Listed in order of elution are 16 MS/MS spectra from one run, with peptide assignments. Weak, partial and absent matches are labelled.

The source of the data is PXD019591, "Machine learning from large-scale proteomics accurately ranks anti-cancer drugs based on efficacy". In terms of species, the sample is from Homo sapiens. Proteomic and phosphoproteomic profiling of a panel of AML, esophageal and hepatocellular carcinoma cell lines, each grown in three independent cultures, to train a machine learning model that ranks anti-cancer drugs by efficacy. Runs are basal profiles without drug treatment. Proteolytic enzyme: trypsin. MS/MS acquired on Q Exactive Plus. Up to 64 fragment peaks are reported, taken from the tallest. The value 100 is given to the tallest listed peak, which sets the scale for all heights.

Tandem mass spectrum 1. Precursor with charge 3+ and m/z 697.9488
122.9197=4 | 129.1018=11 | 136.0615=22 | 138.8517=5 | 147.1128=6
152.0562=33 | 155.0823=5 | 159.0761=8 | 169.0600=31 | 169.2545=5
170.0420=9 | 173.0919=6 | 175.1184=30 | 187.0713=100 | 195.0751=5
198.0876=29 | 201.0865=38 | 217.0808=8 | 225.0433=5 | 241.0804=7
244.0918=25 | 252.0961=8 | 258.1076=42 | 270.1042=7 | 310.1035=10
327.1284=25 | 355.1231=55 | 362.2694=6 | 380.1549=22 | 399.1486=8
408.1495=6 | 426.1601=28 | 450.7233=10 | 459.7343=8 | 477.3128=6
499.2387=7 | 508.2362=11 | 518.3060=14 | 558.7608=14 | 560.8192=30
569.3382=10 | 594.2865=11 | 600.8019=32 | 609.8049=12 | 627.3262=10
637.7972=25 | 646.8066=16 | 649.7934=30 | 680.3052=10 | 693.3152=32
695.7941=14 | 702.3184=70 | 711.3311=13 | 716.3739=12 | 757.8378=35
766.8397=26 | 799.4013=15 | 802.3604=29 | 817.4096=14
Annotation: 175.1184 is y1, 518.3060 is y4, 695.7941 is y12++, 187.0713 is b2, 244.0918 is b3, 716.3739 is y6-H3PO4, 817.4096 is y7-H3PO4, 459.7343 is y8-H3PO4++, 646.8066 is y12-H3PO4++, 711.3311 is y13-H3PO4++, 169.0600 is b2-H2O, 355.1231 is b4-H2O, 426.1601 is b5-H2O, 159.0761 is a2, 258.1076 is int. GEA
Call: EGGEAEESATDTTS[Phospho]ETNKR
P(correct): 80%
Alternative assignments: EGGEAEESATDTT[Phospho]SETNKR, probability 10%
Positional isomers that this scan does not fully resolve.
Precursor neutral mass: 2090.825 Da

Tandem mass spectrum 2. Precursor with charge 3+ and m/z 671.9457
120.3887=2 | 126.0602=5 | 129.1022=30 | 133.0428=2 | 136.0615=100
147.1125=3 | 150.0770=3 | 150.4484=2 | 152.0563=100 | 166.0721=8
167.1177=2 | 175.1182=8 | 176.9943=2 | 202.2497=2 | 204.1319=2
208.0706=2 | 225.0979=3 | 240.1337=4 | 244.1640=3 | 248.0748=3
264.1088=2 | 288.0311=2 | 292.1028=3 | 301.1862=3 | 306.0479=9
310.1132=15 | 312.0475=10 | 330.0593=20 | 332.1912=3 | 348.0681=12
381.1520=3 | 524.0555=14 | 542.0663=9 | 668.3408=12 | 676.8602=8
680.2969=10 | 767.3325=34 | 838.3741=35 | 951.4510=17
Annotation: 147.1125 is y1, 332.1912 is y3, 680.2969 is y6, 767.3325 is y7, 838.3741 is y8, 951.4510 is y9, 310.1132 is b3, 381.1520 is b4, 129.1022 is y1-H2O, 292.1028 is b3-H2O, 133.0428 is Imm-C(cam)
Call: DGHAT[Phospho]DEEKLASTSC[Carbamidomethyl]GQK
P(correct): 90%
Precursor neutral mass: 2012.815 Da

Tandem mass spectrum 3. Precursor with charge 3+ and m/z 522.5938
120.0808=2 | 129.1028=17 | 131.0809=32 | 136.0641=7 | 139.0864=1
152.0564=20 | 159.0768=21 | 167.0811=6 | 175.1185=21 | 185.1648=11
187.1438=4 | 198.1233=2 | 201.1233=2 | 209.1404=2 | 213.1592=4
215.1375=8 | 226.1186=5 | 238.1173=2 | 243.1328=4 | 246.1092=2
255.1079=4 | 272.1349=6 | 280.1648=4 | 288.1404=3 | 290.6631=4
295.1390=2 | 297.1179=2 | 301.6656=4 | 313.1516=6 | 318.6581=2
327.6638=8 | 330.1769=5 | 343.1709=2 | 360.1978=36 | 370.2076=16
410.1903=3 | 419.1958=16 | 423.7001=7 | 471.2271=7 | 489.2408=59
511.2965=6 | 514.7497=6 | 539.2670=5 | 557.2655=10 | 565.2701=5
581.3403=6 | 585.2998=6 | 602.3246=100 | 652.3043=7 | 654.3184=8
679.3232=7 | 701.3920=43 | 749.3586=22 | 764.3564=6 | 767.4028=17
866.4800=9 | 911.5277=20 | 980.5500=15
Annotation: 175.1185 is y1, 360.1978 is y3, 489.2408 is y4, 602.3246 is y5, 301.6656 is y5++, 701.3920 is y6, 911.5277 is y8, 159.0768 is b2, 246.1092 is b3, 539.2670 is b10++, 272.1349 is y2-NH3, 343.1709 is y3-NH3, 471.2271 is y4-H2O, 585.2998 is y5-NH3, 980.5500 is y9-H3PO4, 557.2655 is b6-H3PO4, 654.3184 is b7-H3PO4, 327.6638 is b7-H3PO4++, 767.4028 is b8-H3PO4, 131.0809 is a2, 185.1648 is int. LV-CO, 213.1592 is int. LV, 215.1375 is int. LE-CO, 243.1328 is int. LE, 330.1769 is int. SNK
Call: SASNKS[Phospho]PLVLEANR
P(correct): 95%
Precursor neutral mass: 1564.760 Da

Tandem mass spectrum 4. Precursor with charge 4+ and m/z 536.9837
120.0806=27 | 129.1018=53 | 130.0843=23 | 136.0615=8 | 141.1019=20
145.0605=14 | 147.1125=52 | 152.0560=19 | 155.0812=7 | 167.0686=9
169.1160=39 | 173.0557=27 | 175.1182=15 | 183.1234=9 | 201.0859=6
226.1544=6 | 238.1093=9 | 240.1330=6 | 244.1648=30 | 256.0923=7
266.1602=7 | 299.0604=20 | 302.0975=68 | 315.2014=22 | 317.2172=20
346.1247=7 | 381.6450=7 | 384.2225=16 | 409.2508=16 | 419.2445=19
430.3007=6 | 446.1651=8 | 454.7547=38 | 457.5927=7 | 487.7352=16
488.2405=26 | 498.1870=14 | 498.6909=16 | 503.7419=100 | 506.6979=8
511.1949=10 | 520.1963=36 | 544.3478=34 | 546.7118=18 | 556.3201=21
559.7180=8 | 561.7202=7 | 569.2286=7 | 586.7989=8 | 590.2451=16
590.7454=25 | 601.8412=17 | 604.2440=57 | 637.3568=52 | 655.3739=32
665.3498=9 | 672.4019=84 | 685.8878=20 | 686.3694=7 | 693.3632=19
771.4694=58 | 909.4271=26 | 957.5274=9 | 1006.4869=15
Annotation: 147.1125 is y1, 244.1648 is y2, 909.4271 is y7, 1006.4869 is y8, 503.7419 is y8++, 266.1602 is b2, 145.0605 is b3+++, 346.1247 is b5++, 381.6450 is b6++, 446.1651 is b7++, 129.1018 is y1-H2O, 130.0843 is y1-NH3, 226.1544 is y2-H2O, 454.7547 is y8-H3PO4++, 120.0806 is Imm-F
Call: KHS[Phospho]EEAEFTPPLKC[Carbamidomethyl]S[Phospho]PK
P(correct): 95%
Precursor neutral mass: 2143.906 Da

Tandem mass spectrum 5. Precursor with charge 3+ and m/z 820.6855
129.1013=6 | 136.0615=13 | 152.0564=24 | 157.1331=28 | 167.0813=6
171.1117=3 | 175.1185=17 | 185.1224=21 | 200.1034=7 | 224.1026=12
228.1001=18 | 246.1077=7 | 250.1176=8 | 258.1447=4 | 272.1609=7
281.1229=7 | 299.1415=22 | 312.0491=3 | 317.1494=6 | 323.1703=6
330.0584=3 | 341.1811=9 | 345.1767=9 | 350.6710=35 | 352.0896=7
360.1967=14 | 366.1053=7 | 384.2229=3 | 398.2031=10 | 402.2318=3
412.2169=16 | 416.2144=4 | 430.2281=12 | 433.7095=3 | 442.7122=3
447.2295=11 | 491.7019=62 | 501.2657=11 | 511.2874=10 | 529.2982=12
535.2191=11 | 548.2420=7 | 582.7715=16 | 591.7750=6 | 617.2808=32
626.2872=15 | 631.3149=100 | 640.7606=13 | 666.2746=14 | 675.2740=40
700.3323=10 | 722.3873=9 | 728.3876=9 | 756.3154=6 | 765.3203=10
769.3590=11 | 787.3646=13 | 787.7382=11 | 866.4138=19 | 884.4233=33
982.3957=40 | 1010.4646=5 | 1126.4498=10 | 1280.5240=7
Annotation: 175.1185 is y1, 360.1967 is y3, 447.2295 is y4, 631.3149 is y6, 982.3957 is y9, 491.7019 is y9++, 535.2191 is y10++, 1126.4498 is y11, 1280.5240 is y13, 640.7606 is y13++, 272.1609 is b3, 430.2281 is b5, 529.2982 is b6, 728.3876 is b8, 700.3323 is y7-H3PO4, 350.6710 is y7-H3PO4++, 787.3646 is y8-H3PO4, 884.4233 is y9-H3PO4, 442.7122 is y9-H3PO4++, 591.7750 is y13-H3PO4++, 675.2740 is y14-H3PO4++, 341.1811 is b4-H2O, 412.2169 is b5-H2O, 511.2874 is b6-H2O, 157.1331 is a2, 402.2318 is a5, 171.1117 is int. AV, 200.1034 is int. QA, 246.1077 is int. SSA, 258.1447 is int. SAV, 345.1767 is int. SSAV, 352.0896 is int. PSS[Phospho], 366.1053 is int. PTS[Phospho]
Call: ALSSAVQASPTS[Phospho]PGGSPSS[Phospho]PSSGQR
P(correct): 65%
Alternative assignments: ALSSAVQAS[Phospho]PTSPGGSPSS[Phospho]PSSGQR, probability 30%
Positional isomers that this scan does not fully resolve.
Precursor neutral mass: 2459.035 Da

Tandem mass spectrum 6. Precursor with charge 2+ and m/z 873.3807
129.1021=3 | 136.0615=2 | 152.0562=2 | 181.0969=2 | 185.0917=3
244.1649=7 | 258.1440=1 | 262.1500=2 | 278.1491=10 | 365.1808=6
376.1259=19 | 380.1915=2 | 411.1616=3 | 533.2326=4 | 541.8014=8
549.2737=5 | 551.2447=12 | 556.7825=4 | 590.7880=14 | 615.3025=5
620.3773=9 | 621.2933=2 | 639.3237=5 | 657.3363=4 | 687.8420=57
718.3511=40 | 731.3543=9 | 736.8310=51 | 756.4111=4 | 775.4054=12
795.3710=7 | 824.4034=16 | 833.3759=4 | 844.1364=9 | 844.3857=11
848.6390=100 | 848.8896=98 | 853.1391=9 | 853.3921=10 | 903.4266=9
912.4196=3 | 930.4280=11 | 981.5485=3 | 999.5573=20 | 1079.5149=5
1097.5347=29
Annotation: 244.1649 is y2, 411.1616 is y3, 621.2933 is y5, 718.3511 is y6, 903.4266 is y8, 1097.5347 is y10, 549.2737 is y10++, 736.8310 is y13++, 129.1021 is y1-H2O, 620.3773 is y6-H3PO4, 999.5573 is y10-H3PO4, 1079.5149 is y10-H2O, 590.7880 is y11-H3PO4++, 687.8420 is y13-H3PO4++, 731.3543 is y14-H3PO4++, 551.2447 is b6-H3PO4, 930.4280 is b10-H3PO4, 185.0917 is int. SP, 376.1259 is int. PPT[Phospho], 380.1915 is int. PPGQ
Call: GESPPT[Phospho]PPGQPPIS[Phospho]PK
P(correct): 99%
Precursor neutral mass: 1744.747 Da

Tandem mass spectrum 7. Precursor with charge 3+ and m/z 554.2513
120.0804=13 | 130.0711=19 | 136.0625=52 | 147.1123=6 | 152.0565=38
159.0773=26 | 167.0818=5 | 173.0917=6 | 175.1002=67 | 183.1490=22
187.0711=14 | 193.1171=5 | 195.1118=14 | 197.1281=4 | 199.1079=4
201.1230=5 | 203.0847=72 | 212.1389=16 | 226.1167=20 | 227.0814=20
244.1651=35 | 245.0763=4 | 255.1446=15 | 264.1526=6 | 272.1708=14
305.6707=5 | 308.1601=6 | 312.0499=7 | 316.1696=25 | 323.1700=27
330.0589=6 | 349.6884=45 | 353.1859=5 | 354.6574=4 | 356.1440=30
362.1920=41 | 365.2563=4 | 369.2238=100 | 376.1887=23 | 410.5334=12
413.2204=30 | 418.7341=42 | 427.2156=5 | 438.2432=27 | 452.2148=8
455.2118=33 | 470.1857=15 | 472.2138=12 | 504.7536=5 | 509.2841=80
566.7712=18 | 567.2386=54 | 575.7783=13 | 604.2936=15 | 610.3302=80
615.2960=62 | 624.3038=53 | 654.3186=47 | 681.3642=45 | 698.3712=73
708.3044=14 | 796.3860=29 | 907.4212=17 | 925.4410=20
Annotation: 272.1708 is y2, 369.2238 is y3, 708.3044 is y6, 354.6574 is y6++, 203.0847 is b2, 316.1696 is b3, 413.2204 is b4, 255.1446 is y2-NH3, 438.2432 is y4-H3PO4, 509.2841 is y5-H3PO4, 610.3302 is y6-H3PO4, 305.6707 is y6-H3PO4++, 681.3642 is y7-H3PO4, 796.3860 is y8-H3PO4, 925.4410 is y9-H3PO4, 567.2386 is y10-H2O++, 575.7783 is y11-H3PO4++, 624.3038 is y12-H3PO4++, 159.0773 is int. DA-CO, 173.0917 is int. AT, 187.0711 is int. DA, 195.1118 is int. PP, 226.1167 is int. PQ, 245.0763 is int. ED, 323.1700 is int. PPQ, 452.2148 is int. PPQE, 470.1857 is int. PQED
Call: MALPPQEDATAS[Phospho]PPR
P(correct): 99%
Precursor neutral mass: 1659.732 Da

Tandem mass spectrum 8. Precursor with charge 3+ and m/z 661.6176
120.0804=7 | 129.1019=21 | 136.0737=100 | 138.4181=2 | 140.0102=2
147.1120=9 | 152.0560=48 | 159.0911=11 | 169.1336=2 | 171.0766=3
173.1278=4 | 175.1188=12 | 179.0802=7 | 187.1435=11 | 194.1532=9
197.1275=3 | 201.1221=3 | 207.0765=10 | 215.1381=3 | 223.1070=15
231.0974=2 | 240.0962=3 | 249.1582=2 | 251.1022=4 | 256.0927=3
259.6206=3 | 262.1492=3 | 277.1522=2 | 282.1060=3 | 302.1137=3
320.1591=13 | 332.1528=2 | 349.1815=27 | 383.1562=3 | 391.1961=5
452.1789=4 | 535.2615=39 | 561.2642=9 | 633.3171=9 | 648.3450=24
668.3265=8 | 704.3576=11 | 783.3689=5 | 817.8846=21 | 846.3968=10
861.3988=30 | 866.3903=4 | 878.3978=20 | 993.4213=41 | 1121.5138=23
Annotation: 175.1188 is y1, 262.1492 is y2, 349.1815 is y3, 535.2615 is y4, 648.3450 is y5, 878.3978 is y7, 993.4213 is y8, 1121.5138 is y9, 561.2642 is y9++, 668.3265 is y11++, 783.3689 is y13++, 251.1022 is b2, 332.1528 is y3-NH3, 259.6206 is y4-NH3++, 817.8846 is y14-H3PO4++, 861.3988 is y15-H3PO4++, 223.1070 is a2, 187.1435 is int. TL-CO, 197.1275 is int. TL-H2O, 215.1381 is int. TL, 231.0974 is int. TE, 136.0737 is Imm-Y, 159.0911 is Imm-W
Call: YSS[Phospho]TETLKDDDLWSSR
P(correct): 90%
Alternative assignments: YSST[Phospho]ETLKDDDLWSSR, probability 10%
Positional isomers that this scan does not fully resolve.
Precursor neutral mass: 1981.831 Da

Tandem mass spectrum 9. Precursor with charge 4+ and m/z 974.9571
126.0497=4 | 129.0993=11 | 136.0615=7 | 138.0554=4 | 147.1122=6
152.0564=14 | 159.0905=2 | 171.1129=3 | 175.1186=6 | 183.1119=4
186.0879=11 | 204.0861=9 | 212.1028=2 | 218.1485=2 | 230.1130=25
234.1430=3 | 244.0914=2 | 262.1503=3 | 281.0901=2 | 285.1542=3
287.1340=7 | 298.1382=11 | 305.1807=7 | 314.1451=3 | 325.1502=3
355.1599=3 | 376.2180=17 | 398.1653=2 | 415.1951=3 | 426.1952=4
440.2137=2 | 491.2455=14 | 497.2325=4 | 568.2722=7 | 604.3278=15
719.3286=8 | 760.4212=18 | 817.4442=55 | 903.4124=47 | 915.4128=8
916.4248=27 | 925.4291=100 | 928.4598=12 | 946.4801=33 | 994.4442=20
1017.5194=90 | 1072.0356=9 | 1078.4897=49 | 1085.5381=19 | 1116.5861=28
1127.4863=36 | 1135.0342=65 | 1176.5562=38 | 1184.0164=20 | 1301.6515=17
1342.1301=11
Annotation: 147.1122 is y1, 218.1485 is y2, 305.1807 is y3, 376.2180 is y4, 491.2455 is y5, 604.3278 is y6, 760.4212 is y8, 817.4442 is y9, 946.4801 is y10, 1017.5194 is y11, 1116.5861 is y12, 1301.6515 is y14, 281.0901 is b2, 1127.4863 is b22++, 1184.0164 is b23++, 928.4598 is y10-H2O, 183.1119 is b2-H3PO4, 298.1382 is b3-H3PO4, 355.1599 is b4-H3PO4, 426.1952 is b5-H3PO4, 497.2325 is b6-H3PO4, 568.2722 is b7-H3PO4, 915.4128 is b18-H3PO4++, 994.4442 is b20-H3PO4++, 1078.4897 is b22-H3PO4++, 1135.0342 is b23-H3PO4++, 1342.1301 is b27-H3PO4++, 171.1129 is int. AV, 186.0879 is int. QG, 212.1028 is int. TQ-H2O, 230.1130 is int. TQ, 244.0914 is int. DGA, 285.1542 is int. GQV, 287.1340 is int. TQG, 314.1451 is int. QGQ, 415.1951 is int. TQGQ
Call: S[Phospho]LDGAAAVDSADRS[Phospho]PRPTSAPAITQGQVAEGGVLDASAK
P(correct): 65%
Alternative assignments: S[Phospho]LDGAAAVDS[Phospho]ADRSPRPTSAPAITQGQVAEGGVLDASAK, probability 15%; S[Phospho]LDGAAAVDSADRSPRPT[Phospho]SAPAITQGQVAEGGVLDASAK, probability 10%
Positional isomers that this scan does not fully resolve.
Precursor neutral mass: 3895.799 Da

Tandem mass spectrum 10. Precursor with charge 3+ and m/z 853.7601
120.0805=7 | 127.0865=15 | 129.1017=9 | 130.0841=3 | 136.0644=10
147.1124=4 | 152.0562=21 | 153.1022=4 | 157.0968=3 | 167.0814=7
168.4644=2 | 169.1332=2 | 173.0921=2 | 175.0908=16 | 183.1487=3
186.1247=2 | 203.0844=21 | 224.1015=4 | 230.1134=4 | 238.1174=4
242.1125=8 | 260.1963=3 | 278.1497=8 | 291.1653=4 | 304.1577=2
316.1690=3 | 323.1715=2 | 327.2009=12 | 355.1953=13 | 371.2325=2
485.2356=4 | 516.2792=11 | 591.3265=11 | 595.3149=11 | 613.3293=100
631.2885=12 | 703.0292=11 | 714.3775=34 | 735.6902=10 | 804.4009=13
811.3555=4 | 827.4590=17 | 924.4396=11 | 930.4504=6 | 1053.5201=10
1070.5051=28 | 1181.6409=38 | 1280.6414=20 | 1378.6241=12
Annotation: 147.1124 is y1, 291.1653 is y3, 516.2792 is y5, 613.3293 is y6, 714.3775 is y7, 827.4590 is y8, 1181.6409 is y12, 591.3265 is y12++, 203.0844 is b2, 316.1690 is b3, 930.4504 is b8, 1378.6241 is b12, 129.1017 is y1-H2O, 130.0841 is y1-NH3, 186.1247 is y2-H2O, 595.3149 is y6-H2O, 1070.5051 is b10-H3PO4, 1280.6414 is b12-H3PO4, 175.0908 is a2, 224.1015 is int. PSG-H2O, 242.1125 is int. PSG, 323.1715 is int. PPQ, 355.1953 is int. LPSG
Call: AMLSEQNRAS[Phospho]PLPSGLLTPPQSGK
P(correct): 85%
Alternative assignments: another sequence or form, probability 15%
Precursor neutral mass: 2558.258 Da

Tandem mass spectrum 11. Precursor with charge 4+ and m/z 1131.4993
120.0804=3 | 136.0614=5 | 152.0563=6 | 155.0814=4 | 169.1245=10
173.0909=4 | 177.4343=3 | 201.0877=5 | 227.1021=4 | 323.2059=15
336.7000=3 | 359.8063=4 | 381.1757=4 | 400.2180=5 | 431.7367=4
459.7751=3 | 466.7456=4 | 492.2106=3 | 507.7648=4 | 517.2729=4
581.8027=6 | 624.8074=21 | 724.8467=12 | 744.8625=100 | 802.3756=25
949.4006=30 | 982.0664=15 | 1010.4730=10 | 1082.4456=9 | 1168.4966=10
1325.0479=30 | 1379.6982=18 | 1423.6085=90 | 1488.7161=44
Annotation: 336.7000 is y5++, 581.8027 is y9++, 1488.7161 is y12, 744.8625 is y12++, 802.3756 is y13++, 1010.4730 is y17++, 982.0664 is y25+++, 201.0877 is b2, 1423.6085 is y25-H3PO4++, 724.8467 is b14-H2O++, 173.0909 is a2, 227.1021 is int. EP, 323.2059 is int. PPK, 120.0804 is Imm-F
Call: AEPPKPEVVDSTESIPVS[Phospho]DEDSDAMVDDPNDEDFVPFRPR
P(correct): 20%
Alternative assignments: AEPPKPEVVDSTESIPVSDEDS[Phospho]DAMVDDPNDEDFVPFRPR, probability 15%; AEPPKPEVVDS[Phospho]TESIPVSDEDSDAMVDDPNDEDFVPFRPR, probability 10%; AEPPKPEVVDSTES[Phospho]IPVSDEDSDAMVDDPNDEDFVPFRPR, probability 10%; another sequence or form, probability 45%
Positional isomers that this scan does not fully resolve.
Precursor neutral mass: 4521.968 Da

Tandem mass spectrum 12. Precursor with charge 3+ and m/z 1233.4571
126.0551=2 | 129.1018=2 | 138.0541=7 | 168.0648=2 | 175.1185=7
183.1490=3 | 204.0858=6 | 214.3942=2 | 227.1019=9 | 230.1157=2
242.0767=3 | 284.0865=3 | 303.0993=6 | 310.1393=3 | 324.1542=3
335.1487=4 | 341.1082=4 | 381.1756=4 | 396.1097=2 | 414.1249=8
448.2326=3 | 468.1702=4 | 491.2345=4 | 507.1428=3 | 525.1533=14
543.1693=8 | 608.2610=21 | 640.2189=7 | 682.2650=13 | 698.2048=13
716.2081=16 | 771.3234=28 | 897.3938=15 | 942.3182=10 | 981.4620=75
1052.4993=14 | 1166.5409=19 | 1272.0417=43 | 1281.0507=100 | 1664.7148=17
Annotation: 175.1185 is y1, 335.1487 is y2, 448.2326 is y3, 608.2610 is y4, 771.3234 is y5, 981.4620 is y7, 491.2345 is y7++, 1052.4993 is y8, 1166.5409 is y9, 303.0993 is b2, 1664.7148 is y14-H3PO4, 1281.0507 is y23-H3PO4++, 942.3182 is b9-H3PO4, 227.1019 is int. PE, 310.1393 is int. PPD, 324.1542 is int. PEP, 381.1756 is int. PPDA
Call: [Acetyl]-MEGDGS[Phospho]DPEPPDAGEDSKS[Phospho]ENGENAPIYC[Carbamidomethyl]IC[Carbamidomethyl]R
P(correct): 80%
Alternative assignments: [Acetyl]-MEGDGS[Phospho]DPEPPDAGEDS[Phospho]KSENGENAPIYC[Carbamidomethyl]IC[Carbamidomethyl]R, probability 10%
Positional isomers that this scan does not fully resolve.
Precursor neutral mass: 3697.349 Da

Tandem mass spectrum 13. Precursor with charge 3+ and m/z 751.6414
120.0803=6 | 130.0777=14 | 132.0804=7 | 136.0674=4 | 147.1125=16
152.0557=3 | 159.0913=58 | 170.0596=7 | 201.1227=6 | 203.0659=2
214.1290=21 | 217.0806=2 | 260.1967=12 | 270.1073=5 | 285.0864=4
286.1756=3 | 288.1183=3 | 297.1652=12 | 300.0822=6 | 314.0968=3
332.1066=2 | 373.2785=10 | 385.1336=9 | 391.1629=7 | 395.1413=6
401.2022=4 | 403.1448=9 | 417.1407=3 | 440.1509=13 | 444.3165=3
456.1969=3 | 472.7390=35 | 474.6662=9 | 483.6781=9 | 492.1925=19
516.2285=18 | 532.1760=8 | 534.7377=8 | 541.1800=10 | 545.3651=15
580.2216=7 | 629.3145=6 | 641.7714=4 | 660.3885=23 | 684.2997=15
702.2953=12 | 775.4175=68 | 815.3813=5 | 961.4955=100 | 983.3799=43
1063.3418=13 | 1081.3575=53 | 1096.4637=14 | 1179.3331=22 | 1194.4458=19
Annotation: 147.1125 is y1, 260.1967 is y2, 373.2785 is y3, 444.3165 is y4, 545.3651 is y5, 660.3885 is y6, 775.4175 is y7, 961.4955 is y8, 214.1290 is b2, 395.1413 is b3, 580.2216 is b5, 1179.3331 is b10, 472.7390 is y8-NH3++, 297.1652 is b3-H3PO4, 684.2997 is b7-H3PO4, 440.1509 is b8-H2O++, 1081.3575 is b10-H3PO4, 541.1800 is b10-H3PO4++, 1194.4458 is b11-H3PO4, 203.0659 is int. SD, 217.0806 is int. DT, 270.1073 is int. DTA-H2O, 286.1756 is int. TAL, 288.1183 is int. DTA, 314.0968 is int. DDT-H2O, 332.1066 is int. DDT, 401.2022 is int. DTAL, 403.1448 is int. DDTA, 417.1407 is int. WDD, 159.0913 is Imm-W
Call: RGT[Phospho]GQSDDS[Phospho]DIWDDTALIK
P(correct): 65%
Alternative assignments: RGT[Phospho]GQS[Phospho]DDSDIWDDTALIK, probability 30%
Positional isomers that this scan does not fully resolve.
Precursor neutral mass: 2251.902 Da

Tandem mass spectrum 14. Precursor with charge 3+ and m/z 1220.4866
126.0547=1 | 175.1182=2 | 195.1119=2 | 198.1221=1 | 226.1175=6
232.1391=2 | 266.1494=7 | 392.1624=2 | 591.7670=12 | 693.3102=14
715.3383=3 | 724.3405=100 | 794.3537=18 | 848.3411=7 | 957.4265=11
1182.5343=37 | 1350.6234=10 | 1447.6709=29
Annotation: none
Call: unknown
Precursor neutral mass: 3658.438 Da

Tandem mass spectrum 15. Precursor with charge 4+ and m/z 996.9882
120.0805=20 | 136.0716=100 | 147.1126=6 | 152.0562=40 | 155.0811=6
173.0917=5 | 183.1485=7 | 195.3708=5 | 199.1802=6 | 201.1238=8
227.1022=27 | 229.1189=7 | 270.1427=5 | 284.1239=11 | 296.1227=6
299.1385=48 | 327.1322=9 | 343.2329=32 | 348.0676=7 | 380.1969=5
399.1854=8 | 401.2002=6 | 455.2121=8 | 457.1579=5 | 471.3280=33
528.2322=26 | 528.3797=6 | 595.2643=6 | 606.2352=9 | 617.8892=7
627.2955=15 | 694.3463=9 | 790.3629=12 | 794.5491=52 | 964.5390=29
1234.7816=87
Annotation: 147.1126 is y1, 343.2329 is y3, 471.3280 is y4, 794.5491 is y7, 1234.7816 is y11, 617.8892 is y11++, 327.1322 is b2, 299.1385 is a2, 155.0811 is int. GP, 173.0917 is int. TA, 201.1238 is int. EV-CO, 227.1022 is int. PE, 229.1189 is int. EV, 270.1427 is int. PTA, 284.1239 is int. GPE, 399.1854 is int. PTAE, 455.2121 is int. PEVE, 528.2322 is int. PTAEE, 627.2955 is int. PTAEEV
Call: YYPTAEEVY[Phospho]GPEVETIVQEEDTQPLTEPIIKPVK
P(correct): 25%
Alternative assignments: YYPT[Phospho]AEEVYGPEVETIVQEEDTQPLTEPIIKPVK, probability 15%; YYPTAEEVYGPEVET[Phospho]IVQEEDTQPLTEPIIKPVK, probability 10%; YYPTAEEVYGPEVETIVQEEDT[Phospho]QPLTEPIIKPVK, probability 5%; another sequence or form, probability 45%
Positional isomers that this scan does not fully resolve.
Precursor neutral mass: 3983.924 Da

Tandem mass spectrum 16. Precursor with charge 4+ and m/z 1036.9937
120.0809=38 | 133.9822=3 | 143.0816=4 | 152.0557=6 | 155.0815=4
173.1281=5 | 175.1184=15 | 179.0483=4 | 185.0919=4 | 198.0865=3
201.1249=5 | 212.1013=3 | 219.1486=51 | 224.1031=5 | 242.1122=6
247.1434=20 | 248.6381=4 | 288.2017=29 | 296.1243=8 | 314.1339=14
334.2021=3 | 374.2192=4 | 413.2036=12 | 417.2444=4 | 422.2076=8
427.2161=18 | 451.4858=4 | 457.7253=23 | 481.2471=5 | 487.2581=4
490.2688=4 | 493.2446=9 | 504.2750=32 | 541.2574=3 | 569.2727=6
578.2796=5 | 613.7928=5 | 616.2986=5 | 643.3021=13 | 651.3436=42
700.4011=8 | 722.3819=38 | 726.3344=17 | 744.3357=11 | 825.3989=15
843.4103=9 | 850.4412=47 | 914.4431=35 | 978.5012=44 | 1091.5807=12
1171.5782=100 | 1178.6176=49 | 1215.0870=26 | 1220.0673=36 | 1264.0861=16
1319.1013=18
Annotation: 175.1184 is y1, 288.2017 is y2, 417.2444 is y3, 504.2750 is y4, 651.3436 is y5, 722.3819 is y6, 850.4412 is y7, 978.5012 is y8, 1091.5807 is y9, 1178.6176 is y10, 643.3021 is y17+++, 1264.0861 is y23++, 247.1434 is b2, 1171.5782 is y22-H3PO4++, 1215.0870 is y23-H3PO4++, 1319.1013 is y24-H2O++, 219.1486 is a2, 143.0816 is int. AA, 155.0815 is int. PG, 173.1281 is int. TV-CO, 185.0919 is int. PS, 201.1249 is int. TV, 224.1031 is int. SPG-H2O, 242.1122 is int. SPG, 296.1243 is int. PSE-H2O, 314.1339 is int. PSE, 427.2161 is int. PSEI, 120.0809 is Imm-F
Call: VFPSEITDTVAASTAQSPGMNLSHSAS[Phospho]SLSLQQAFSELR
P(correct): 25%
Alternative assignments: VFPSEITDTVAASTAQSPGMNLSHS[Phospho]ASSLSLQQAFSELR, probability 25%; VFPSEITDTVAASTAQSPGMNLS[Phospho]HSASSLSLQQAFSELR, probability 20%; VFPSEITDTVAASTAQSPGMNLSHSASS[Phospho]LSLQQAFSELR, probability 15%; another sequence or form, probability 15%
Positional isomers that this scan does not fully resolve.
Precursor neutral mass: 4143.946 Da